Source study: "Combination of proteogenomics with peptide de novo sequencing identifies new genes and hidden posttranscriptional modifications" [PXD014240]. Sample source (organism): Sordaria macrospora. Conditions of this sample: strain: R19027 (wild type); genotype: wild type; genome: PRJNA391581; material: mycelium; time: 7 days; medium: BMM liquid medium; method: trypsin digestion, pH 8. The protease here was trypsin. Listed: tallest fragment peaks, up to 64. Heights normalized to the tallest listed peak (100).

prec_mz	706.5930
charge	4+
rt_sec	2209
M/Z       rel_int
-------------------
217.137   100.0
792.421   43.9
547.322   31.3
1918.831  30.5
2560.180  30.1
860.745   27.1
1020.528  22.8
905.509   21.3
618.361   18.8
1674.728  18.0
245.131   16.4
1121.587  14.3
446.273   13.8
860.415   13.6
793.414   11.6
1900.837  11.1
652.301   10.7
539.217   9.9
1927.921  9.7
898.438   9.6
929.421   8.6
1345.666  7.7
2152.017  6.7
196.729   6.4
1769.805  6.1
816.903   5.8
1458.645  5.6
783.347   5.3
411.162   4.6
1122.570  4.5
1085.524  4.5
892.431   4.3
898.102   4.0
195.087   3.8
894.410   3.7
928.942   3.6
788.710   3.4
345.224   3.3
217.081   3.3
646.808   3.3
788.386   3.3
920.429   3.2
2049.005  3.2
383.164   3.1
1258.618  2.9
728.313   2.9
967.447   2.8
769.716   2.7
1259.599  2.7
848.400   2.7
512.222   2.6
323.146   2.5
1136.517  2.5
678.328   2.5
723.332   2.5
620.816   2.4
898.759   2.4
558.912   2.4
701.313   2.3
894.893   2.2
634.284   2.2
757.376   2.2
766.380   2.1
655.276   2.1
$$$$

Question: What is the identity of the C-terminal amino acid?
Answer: R = arginine.

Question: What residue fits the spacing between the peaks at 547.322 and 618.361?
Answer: Observed difference: 71.039. Matching residue: alanine (A). Residue mass: 71.037.

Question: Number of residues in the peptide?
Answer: Residues: 26.

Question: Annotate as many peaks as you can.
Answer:
195.087: GH internal
217.081: SE internal
217.137: a2
245.131: b2
323.146: GHQ internal
345.224: y3
383.164: b7-H2O^2
411.162: SEGH internal
446.273: y4
512.222: SHTW internal
547.322: y5
618.361: y6
620.816: y12-H2O^2
646.808: b12^2
655.276: b6
757.376: y14-H2O^2
766.380: y14^2
783.347: b7
788.386: y22^3
792.421: y8
816.903: y15^2
860.415: y24^3
860.745: y24^3 13C
898.102: y25^3
898.438: y25^3 13C
905.509: y9
920.429: y17-NH3^2
928.942: y17^2
1020.528: y10
1121.587: y11
1258.618: y12
1345.666: y13
1900.837: b17-H2O
1918.831: b17
1927.921: y18
2152.017: y20-NH3

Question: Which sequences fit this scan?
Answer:
1) MLSEGHQIASHTWSHTDLSSATTAVR | very high

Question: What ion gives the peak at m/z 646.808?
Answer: m/z 646.808 is due to b12^2, that is, the first 12 residues (MLSEGHQIASHT), charge 2+.